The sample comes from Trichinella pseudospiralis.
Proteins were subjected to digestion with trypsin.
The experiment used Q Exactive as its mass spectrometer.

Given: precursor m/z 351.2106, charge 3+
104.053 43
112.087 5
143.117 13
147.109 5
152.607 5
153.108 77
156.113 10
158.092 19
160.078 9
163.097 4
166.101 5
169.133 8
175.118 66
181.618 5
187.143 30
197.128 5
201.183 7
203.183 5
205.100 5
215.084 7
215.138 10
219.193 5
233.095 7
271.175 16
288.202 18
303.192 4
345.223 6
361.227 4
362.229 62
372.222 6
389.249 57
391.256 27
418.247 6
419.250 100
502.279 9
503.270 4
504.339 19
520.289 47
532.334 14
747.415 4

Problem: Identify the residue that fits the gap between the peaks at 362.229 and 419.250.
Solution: Gap of 57.021 observed, consistent with residue mass 57.021 for glycine (G).

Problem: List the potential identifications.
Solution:
* (itraq8)-GGLMTLR, probability 99%

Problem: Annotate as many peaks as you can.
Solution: 104.053 is immonium M, 112.087 is immonium R-NH3, 158.092 is y1-NH3, 175.118 is y1, 187.143 is int(TL-CO), 197.128 is int(TL-H2O), 205.100 is int(MT-CO), 215.084 is int(MT-H2O), 215.138 is int(TL), 233.095 is int(MT), 271.175 is y2-NH3, 288.202 is y2, 362.229 is b1, 372.222 is y3-NH3, 389.249 is y3, 391.256 is a2, 419.250 is b2, 502.279 is y4-H2O, 504.339 is a3, 520.289 is y4, 532.334 is b3

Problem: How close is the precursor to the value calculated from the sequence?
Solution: m/z (calc) = 351.2127; error = -6.0 ppm.

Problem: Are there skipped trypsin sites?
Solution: The peptide contains none.